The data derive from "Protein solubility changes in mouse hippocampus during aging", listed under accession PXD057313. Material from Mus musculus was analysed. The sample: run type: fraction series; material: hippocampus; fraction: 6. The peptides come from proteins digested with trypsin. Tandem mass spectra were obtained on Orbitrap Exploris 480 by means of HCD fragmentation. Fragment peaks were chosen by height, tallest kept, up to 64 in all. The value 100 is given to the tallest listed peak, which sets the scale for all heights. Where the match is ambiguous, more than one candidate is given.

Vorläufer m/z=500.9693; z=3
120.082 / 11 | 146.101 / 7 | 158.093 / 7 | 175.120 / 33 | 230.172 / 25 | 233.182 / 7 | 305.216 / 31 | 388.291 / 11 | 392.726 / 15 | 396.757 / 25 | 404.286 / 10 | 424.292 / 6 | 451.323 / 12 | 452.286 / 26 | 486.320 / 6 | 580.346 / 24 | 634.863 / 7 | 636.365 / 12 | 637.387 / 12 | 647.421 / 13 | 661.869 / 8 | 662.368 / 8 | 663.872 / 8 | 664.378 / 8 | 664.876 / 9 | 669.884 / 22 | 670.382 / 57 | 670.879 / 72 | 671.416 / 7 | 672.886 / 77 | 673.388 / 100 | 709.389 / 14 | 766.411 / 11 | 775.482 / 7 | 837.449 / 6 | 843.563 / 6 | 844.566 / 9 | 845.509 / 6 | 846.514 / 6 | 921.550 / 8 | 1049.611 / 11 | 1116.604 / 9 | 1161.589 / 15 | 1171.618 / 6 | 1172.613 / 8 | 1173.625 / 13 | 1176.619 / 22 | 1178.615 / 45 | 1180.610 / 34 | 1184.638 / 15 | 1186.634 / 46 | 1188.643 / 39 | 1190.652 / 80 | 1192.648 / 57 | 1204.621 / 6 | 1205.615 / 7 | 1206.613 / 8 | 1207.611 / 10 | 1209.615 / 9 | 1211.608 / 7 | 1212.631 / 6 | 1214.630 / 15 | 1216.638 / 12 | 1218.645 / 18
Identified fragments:
175.120 → y1
396.757 → y5^2+
921.550 → y6
1049.611 → y7
452.286 → b1
580.346 → b2
709.389 → b3
766.411 → b4
837.449 → b5
158.093 → y1-NH3
647.421 → y3-NH3
775.482 → y5-NH3
424.292 → a1
120.082 → imm. F
305.216 → intact tag
Proposed peptides: {"[TMTpro]-FQEGAGK[TMTpro]R": 0.99}
Molecular formula: C54[13C]14H111N15[15N]4O18
Calculated monoisotopic mass: 1499.8706 Da
Precursor mass error: +10.3 ppm
Bonds covered: 6 of 7
From protein: Peroxisomal carnitine O-octanoyltransferase (Crot, Q9DC50)
Measured neutral mass: 1499.886 Da